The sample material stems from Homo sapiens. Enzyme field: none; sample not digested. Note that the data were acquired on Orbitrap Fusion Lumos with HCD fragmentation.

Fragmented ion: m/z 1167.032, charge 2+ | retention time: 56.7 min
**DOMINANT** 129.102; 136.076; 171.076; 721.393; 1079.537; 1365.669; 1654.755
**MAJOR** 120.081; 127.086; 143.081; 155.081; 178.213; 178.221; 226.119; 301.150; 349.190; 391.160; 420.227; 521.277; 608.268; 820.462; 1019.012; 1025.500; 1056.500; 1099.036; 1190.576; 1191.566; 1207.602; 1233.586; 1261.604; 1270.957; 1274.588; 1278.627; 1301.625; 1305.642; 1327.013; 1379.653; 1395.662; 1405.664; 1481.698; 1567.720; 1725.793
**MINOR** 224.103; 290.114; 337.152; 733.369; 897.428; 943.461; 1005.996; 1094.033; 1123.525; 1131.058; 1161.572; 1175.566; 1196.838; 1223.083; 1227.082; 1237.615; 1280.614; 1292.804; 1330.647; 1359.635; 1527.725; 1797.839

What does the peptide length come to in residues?
24 residues.

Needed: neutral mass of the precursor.
Using (m/z − 1.00728) × 2, the mass is 2332.049 Da.

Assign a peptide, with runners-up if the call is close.
1. GSYTQAASSDSAQGSDVSLTACKV (confidence 99%)

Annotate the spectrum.
349.190 y3, 420.227 y4, 521.277 y5, 721.393 y7, 820.462 y8, 1079.537 y11, 1207.602 y12, 1278.627 y13, 1365.669 y14, 1567.720 y16, 1654.755 y17, 1725.793 y18, 608.268 b6, 1190.576 y12-NH3, 1261.604 y13-NH3, 290.114 b3-H2O, 391.160 b4-H2O, 301.150 internal-TQA, 136.076 immonium Y

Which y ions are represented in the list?
y3, y4, y5, y7, y8, y11, y12, y13, y14, y16, y17 and y18.

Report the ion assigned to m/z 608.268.
m/z 608.268 is identified as b6, representing the first 6 residues (GSYTQA), charge 1+.

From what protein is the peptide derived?
HLA class I histocompatibility antigen, A alpha chain (HLA-A, P04439), residues 342 to 365.

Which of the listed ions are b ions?
b6.